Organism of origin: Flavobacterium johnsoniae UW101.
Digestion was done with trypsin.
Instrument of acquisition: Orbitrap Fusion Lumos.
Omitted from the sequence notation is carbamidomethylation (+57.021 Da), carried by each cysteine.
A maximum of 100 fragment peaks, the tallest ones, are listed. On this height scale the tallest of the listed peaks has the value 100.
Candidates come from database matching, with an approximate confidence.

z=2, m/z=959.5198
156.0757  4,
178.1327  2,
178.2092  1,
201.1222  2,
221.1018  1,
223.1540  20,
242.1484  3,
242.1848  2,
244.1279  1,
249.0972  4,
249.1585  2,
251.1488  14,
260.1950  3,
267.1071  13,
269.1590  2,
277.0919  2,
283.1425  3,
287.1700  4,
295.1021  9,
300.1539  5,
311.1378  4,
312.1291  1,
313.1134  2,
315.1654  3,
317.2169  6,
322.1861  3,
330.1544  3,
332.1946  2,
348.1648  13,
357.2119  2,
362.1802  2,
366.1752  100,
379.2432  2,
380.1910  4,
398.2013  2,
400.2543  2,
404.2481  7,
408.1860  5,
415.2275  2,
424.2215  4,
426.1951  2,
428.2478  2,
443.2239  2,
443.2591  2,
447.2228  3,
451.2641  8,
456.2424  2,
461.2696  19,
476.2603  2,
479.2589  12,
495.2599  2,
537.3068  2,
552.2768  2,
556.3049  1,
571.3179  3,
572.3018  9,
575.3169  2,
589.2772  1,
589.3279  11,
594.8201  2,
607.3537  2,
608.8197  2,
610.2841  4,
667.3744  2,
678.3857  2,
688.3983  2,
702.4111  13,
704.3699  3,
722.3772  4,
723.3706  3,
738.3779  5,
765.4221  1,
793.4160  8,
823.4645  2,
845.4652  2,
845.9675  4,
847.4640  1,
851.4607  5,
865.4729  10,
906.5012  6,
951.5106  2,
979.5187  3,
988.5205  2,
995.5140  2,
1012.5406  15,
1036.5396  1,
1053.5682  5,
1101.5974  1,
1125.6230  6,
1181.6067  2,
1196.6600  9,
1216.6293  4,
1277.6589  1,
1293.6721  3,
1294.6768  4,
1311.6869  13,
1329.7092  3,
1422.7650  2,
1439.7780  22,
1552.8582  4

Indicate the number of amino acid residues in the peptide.
17 amino acid residues.

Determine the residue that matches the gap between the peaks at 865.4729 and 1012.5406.
The spacing comes out at 147.0677. That corresponds to phenylalanine (F), residue mass 147.0684.

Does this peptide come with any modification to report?
No reportable modification.

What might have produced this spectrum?
VEHIKDAIFYLQGSGIK (99%)

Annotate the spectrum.
260.1950: y2 | 317.2169: y3 | 404.2481: y4 | 461.2696: y5 | 589.3279: y6 | 702.4111: y7 | 865.4729: y8 | 1012.5406: y9 | 1125.6230: y10 | 1196.6600: y11 | 1311.6869: y12 | 1439.7780: y13 | 1552.8582: y14 | 845.4652: y15^2+ | 366.1752: b3 | 479.2589: b4 | 607.3537: b5 | 722.3772: b6 | 793.4160: b7 | 906.5012: b8 | 1053.5682: b9 | 1216.6293: b10 | 608.8197: b10^2+ | 1329.7092: b11 | 242.1848: y2-18 | 443.2591: y5-18 | 571.3179: y6-18 | 572.3018: y6-17 | 847.4640: y8-18 | 995.5140: y9-17 | 1293.6721: y12-18 | 1422.7650: y13-17 | 348.1648: b3-18 | 704.3699: b6-18 | 1036.5396: b9-17 | 201.1222: a2 | 451.2641: a4 | 765.4221: a7 | 223.1540: internal HI-28 | 242.1484: internal LQ | 244.1279: internal KD | 249.0972: internal EH-18 | 251.1488: internal HI | 267.1071: internal EH | 283.1425: internal FY-28 | 300.1539: internal DAI | 311.1378: internal FY | 315.1654: internal KDA | 332.1946: internal AIF | 357.2119: internal IKD | 362.1802: internal EHI-18 | 379.2432: internal HIK | 380.1910: internal EHI | 424.2215: internal IFY | 428.2478: internal IKDA | 447.2228: internal DAIF | 495.2599: internal AIFY | 537.3068: internal IFYL | 552.2768: internal FYLQ | 845.9675: y15^2+ iso1 | 1294.6768: y12-18 iso1